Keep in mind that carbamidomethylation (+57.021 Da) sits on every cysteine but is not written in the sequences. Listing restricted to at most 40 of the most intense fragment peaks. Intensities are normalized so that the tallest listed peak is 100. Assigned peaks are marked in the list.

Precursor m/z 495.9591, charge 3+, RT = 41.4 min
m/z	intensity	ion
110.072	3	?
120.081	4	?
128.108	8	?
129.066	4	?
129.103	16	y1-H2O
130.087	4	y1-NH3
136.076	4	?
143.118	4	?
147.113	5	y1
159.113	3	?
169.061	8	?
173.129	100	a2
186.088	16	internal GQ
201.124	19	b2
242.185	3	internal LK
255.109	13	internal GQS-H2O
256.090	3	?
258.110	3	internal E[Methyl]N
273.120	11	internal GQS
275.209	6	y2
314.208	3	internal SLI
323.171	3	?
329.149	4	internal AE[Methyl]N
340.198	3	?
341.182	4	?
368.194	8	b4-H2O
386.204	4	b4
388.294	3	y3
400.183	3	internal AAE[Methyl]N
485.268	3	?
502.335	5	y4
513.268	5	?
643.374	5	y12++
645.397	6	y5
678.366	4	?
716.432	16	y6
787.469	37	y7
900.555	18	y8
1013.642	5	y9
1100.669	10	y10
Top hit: TVGQSLIAAE[Methyl]NLKK (confidence 90%)
Elemental formula: C65H116N18O21; Calculated monoisotopic mass: 1484.8562 Da; Measured neutral mass: 1484.855 Da; Stretches of unproven order: T1-V2, G3-Q4

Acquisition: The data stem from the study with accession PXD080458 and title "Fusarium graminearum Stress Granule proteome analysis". Derived from Fusarium graminearum. Protein digestion was performed with trypsin. Instrument | Q Exactive.